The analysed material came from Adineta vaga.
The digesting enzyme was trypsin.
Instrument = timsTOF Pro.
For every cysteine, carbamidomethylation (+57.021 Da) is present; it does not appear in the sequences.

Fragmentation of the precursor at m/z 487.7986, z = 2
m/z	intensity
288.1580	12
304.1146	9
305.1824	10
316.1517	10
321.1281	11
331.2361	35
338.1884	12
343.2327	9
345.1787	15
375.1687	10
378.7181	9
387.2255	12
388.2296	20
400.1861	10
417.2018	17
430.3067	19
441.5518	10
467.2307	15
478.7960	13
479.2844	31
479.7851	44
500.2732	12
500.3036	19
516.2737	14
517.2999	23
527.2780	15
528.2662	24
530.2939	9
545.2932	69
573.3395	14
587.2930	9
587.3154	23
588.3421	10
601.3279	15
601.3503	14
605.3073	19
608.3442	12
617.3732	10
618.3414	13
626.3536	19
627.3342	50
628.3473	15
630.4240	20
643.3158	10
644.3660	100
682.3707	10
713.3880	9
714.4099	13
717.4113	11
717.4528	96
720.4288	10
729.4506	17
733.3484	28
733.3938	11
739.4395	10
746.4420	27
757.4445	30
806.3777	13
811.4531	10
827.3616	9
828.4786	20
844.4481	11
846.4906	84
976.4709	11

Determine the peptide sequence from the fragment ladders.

Precursor at m/z 487.7986 and 2+, hence neutral mass 973.583 Da.

The y series is read from the C-terminus and starts from water plus a proton (19.018):
y ion 331.2361: +312.2183 = perhaps R + R
y ion 430.3067: +99.0706 = V
y ion 630.4240: +200.1173 = tentatively L/I + S, or T + V, order unknown
y ion 717.4528: +87.0288 = S
y ion 846.4906: +129.0378 = E
Gap from the last y ion to MH+: 128.10 = K

Reading from the N-terminal end, the b series starts at a proton (1.007):
b ion 345.1787: +344.1714 = an unresolved gap
b ion 545.2932: +200.1145 = tentatively L/I + S, or T + V, order unknown
b ion 644.3660: +99.0728 = V
b ion 757.4445: +113.0785 = L/I
b ion 828.4786: +71.0341 = A
Remaining mass between the last b ion and MH+ - H2O: 128.10 = K

So far the sequence reads KES[200.1145 Da]VLAK, with masses in place of the unread parts. I and L are not distinguished.

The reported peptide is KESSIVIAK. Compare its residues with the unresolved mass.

200.1145 Da is SI, whose residues add up to 200.116.
Total: 973.581 Da calculated, 973.583 Da from the precursor.

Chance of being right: 99%
Annotation:
331.2361,y3
430.3067,y4
630.4240,y6
717.4528,y7
846.4906,y8
345.1787,b3
545.2932,b5
644.3660,b6
757.4445,b7
828.4786,b8
527.2780,b5-18
528.2662,b5-17
626.3536,b6-18
627.3342,b6-17
739.4395,b7-18
811.4531,b8-17
517.2999,a5
729.4506,a7
478.7960,p-18^2
479.2844,p-17^2
288.1580,int SSI
304.1146,int ESS
387.2255,int SSIV
417.2018,int ESSI